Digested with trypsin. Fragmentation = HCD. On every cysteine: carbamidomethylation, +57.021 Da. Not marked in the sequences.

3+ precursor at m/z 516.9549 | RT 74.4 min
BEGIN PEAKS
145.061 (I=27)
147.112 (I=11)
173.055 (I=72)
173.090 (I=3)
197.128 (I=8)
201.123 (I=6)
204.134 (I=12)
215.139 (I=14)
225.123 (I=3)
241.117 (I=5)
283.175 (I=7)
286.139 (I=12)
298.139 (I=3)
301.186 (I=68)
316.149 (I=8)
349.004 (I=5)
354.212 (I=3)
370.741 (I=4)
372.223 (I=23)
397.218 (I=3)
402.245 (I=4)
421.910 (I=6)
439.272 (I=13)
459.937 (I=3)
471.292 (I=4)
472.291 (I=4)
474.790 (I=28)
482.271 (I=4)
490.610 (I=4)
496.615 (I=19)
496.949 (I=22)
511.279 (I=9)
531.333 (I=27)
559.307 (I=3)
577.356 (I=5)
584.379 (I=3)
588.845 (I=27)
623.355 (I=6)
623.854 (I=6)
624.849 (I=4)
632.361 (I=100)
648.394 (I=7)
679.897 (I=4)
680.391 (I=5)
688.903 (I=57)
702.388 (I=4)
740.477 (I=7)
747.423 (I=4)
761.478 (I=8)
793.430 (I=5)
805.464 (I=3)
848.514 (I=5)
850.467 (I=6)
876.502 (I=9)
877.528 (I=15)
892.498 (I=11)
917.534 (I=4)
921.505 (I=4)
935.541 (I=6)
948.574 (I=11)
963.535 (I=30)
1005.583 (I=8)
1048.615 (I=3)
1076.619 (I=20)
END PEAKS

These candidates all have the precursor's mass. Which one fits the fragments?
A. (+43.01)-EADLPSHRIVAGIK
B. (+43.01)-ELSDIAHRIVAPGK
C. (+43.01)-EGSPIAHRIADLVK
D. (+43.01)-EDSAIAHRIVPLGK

B

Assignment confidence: 0.99
What each peak is: a1 (145.061); y1 (147.112); b1 (173.055); int LS (201.123); y2 (204.134); y3-18 (283.175); b2 (286.139); int LSD-18 (298.139); y3 (301.186); int LSD (316.149); y4-18 (354.212); y7^2 (370.741); y4 (372.223); y12^3 (421.910); y8^2 (439.272); y5 (471.292); y9^2 (474.790); prec-17^3 (511.279); y10^2 (531.333); y6 (584.379); y11^2 (588.845); y12-18^2 (623.355); y12-18^2+i (623.854); y12^2 (632.361); y13-18^2 (679.897); y13-17^2 (680.391); y13^2 (688.903); y7 (740.477); y8 (877.528); y9 (948.574)